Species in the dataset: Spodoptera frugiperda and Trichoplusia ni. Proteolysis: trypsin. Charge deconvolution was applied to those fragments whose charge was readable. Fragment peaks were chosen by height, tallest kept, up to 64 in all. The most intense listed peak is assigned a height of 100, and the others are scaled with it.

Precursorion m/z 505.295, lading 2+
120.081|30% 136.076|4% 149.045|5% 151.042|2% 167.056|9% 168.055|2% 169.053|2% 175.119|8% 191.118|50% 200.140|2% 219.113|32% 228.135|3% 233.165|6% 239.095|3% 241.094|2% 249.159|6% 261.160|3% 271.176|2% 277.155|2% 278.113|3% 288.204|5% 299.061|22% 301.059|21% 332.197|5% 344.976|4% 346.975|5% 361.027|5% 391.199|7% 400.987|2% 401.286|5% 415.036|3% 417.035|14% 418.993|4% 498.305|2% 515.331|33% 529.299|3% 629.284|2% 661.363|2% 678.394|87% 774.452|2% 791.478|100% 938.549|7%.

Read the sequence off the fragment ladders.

Neutral mass 1008.575 Da (precursor m/z 505.295, 2+).

Take water plus a proton (19.018) as the start and read the y series from the C-terminus:
y1 175.119: +156.101 = R
y2 288.204: +113.085 = L/I
y3 401.286: +113.082 = L/I
y4 515.331: +114.045 = N
y5 678.394: +163.063 = Y
y6 791.478: +113.084 = L/I
y7 938.549: +147.071 = F
Delta (MH+ - last y): 71.03 = A

The b-ion series, read from the N-terminus, with a start of 1.007 (one proton):
b2 219.113: +218.106 = possibly A + F (order not shown)
b3 332.197: +113.084 = L/I

Match = AFLYNIIR, mass (calc.) = 1008.576 Da. The ladders do not distinguish L from I.

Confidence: 99%
Ions assigned: 175.119 is y1; 288.204 is y2; 401.286 is y3; 515.331 is y4; 678.394 is y5; 791.478 is y6; 938.549 is y7; 219.113 is b2; 332.197 is b3; 271.176 is y2-NH3; 498.305 is y4-NH3; 661.363 is y5-NH3; 774.452 is y6-NH3; 191.118 is a2; 200.140 is int. NI-CO; 228.135 is int. NI; 233.165 is int. FL-CO; 249.159 is int. LY-CO; 261.160 is int. FL; 277.155 is int. LY; 278.113 is int. YN; 391.199 is int. LYN; 120.081 is imm. F; 136.076 is imm. Y